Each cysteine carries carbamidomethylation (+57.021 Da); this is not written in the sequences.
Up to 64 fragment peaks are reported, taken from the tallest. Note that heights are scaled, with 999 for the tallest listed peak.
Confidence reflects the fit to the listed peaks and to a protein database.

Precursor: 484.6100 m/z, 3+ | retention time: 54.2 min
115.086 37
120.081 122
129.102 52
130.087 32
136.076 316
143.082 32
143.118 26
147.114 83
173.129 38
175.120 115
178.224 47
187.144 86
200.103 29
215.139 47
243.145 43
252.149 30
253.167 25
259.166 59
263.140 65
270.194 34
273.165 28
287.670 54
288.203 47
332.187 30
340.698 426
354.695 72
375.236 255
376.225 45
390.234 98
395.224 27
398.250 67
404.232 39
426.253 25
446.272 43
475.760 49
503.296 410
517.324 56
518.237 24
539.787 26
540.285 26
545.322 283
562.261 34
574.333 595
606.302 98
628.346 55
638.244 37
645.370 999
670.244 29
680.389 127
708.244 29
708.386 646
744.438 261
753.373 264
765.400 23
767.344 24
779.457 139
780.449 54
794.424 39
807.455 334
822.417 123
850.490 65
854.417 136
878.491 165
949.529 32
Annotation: 175.12 = y1 | 288.20 = y2 | 375.24 = y3 | 503.30 = y4 | 252.15 = y4++ | 574.33 = y5 | 287.67 = y5++ | 645.37 = y6 | 744.44 = y7 | 270.19 = b2 | 398.25 = b3 | 545.32 = b4 | 273.17 = b4++ | 708.39 = b5 | 354.70 = b5++ | 807.46 = b6 | 404.23 = b6++ | 878.49 = b7 | 949.53 = b8 | 243.15 = y4-H2O++ | 628.35 = y6-NH3 | 253.17 = b2-NH3 | 395.22 = b6-H2O++ | 517.32 = a4 | 680.39 = a5 | 779.46 = a6 | 115.09 = AA-CO internal | 143.08 = AA internal | 200.10 = AQ internal | 263.14 = YV internal | 120.08 = imm F | 136.08 = imm Y
Potential peptides:
#1 LRQFYVAAQSIR [99%]
Order taken from the database: L1-R2

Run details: Enzymatic digestion was performed using trypsin. The peptide ions were fragmented by HCD; the mass spectrometer was Orbitrap Fusion Lumos.